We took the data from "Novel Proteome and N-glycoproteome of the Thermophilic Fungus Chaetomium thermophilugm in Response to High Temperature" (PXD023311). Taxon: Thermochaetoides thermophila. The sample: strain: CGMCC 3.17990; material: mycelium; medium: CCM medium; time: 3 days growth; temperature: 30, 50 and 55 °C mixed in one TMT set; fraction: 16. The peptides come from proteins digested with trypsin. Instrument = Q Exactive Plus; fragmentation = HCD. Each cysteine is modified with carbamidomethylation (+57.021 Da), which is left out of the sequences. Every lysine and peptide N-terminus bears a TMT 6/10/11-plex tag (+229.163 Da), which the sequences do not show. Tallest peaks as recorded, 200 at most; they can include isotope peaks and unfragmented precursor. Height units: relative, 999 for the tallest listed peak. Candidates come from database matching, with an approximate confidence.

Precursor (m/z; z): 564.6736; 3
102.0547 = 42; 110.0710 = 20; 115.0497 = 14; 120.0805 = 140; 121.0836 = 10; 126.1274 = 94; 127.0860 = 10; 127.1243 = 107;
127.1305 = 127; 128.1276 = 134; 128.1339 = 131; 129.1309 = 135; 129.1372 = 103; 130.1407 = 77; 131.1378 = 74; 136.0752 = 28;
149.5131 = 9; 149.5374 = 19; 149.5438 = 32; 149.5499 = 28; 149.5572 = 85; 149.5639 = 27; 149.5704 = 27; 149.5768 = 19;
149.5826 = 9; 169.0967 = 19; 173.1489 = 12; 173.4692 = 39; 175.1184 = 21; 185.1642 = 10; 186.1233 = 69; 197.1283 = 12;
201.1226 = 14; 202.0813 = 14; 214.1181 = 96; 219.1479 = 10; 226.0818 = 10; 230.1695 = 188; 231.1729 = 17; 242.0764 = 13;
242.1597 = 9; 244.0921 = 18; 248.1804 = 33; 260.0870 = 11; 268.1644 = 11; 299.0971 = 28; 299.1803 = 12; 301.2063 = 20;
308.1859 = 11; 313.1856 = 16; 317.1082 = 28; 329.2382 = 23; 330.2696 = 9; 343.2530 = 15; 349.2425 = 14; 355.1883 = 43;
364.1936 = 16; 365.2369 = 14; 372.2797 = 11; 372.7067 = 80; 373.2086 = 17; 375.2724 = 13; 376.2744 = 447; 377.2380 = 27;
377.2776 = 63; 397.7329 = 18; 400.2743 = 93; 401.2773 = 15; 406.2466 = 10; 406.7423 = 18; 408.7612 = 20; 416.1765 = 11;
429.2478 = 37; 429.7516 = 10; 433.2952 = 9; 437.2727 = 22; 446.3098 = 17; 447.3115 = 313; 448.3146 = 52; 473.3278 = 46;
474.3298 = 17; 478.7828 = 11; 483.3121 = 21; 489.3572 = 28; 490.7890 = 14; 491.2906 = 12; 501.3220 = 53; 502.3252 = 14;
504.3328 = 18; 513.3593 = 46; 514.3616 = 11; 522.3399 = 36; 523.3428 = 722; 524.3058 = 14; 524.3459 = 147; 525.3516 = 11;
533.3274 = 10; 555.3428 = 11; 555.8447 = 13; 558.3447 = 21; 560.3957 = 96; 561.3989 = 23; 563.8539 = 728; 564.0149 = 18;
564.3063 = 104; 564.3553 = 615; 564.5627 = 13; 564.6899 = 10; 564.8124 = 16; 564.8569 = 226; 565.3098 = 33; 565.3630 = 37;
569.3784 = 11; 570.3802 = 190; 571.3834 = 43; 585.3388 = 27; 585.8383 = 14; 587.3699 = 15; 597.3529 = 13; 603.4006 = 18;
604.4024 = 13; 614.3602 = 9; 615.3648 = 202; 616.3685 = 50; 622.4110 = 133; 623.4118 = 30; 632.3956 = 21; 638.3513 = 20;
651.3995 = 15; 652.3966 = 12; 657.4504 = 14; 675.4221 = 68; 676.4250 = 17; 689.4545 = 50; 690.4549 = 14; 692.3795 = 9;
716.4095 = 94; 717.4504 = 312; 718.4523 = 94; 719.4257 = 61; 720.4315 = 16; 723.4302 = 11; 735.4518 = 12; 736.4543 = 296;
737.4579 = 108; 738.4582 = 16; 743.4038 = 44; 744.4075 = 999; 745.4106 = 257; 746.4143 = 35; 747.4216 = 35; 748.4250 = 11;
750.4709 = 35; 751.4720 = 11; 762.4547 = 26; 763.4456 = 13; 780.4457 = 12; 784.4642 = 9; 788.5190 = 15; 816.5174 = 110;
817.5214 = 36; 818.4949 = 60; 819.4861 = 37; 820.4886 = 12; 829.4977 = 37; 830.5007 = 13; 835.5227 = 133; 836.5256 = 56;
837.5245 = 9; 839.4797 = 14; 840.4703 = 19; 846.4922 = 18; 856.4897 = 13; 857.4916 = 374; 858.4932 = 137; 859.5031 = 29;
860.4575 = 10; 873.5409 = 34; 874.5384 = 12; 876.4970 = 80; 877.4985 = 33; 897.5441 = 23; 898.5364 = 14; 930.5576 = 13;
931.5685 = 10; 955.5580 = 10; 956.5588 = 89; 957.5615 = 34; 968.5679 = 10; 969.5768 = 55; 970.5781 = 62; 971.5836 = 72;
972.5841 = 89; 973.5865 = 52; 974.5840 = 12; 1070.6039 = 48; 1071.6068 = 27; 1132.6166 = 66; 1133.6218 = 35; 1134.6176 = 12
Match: AVTNEIVNVFK, probability 99%
Modifications: only the fixed ones | Calculated monoisotopic mass: 1691.0024 Da | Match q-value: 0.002 | Species: Chaetomium thermophilum | Residues the ladder does not order: none
What each peak is: 744.41: b5; 523.34: y2; 376.27: y1; 857.49: b6; 736.45: y4; 745.41: b5 M+1; 615.36: b4; 230.17: whole tag; 524.35: y2 M+1; 120.08: imm F; 858.49: b6 M+1; 129.13: reporter ion; 128.13: reporter ion; 622.41: y3; 835.52: y5; 128.13: reporter ion; 127.13: reporter ion; 737.46: y4 M+1; 127.12: reporter ion; 129.14: reporter ion; 214.12: int(VN); 126.13: reporter ion; 716.41: a5; 400.27: b2; 956.56: b7; 130.14: reporter ion; 131.14: reporter ion; 186.12: int(VN-CO); 377.28: y1 M+1; 719.43: y4-NH3; 818.49: y5-NH3; 836.53: y5 M+1; 501.32: b3; 616.37: b4 M+1; 1070.60: b8; 473.33: a3; 102.05: imm E; 829.50: a6; 746.41: b5 M+2; 957.56: b7 M+1; 623.41: y3 M+1; 859.50: b6 M+2; 1071.61: b8 M+1; 483.31: b3-H2O; 301.21: b1; 840.47: b6-NH3; 244.09: int(NE); 474.33: a3 M+1; 231.17: whole tag M+1; 720.43: y4-NH3 M+1; 738.46: y4 M+2; 313.19: int(VNV); 587.37: a4; 401.28: b2 M+1; 502.33: b3 M+1; 201.12: int(VT); 839.48: b6-H2O; 604.40: y3-H2O; 597.35: b4-H2O; 830.50: a6 M+1; 372.28: a2; 525.35: y2 M+2; 121.08: imm F M+1; 226.08: int(NE-H2O); 837.52: y5 M+2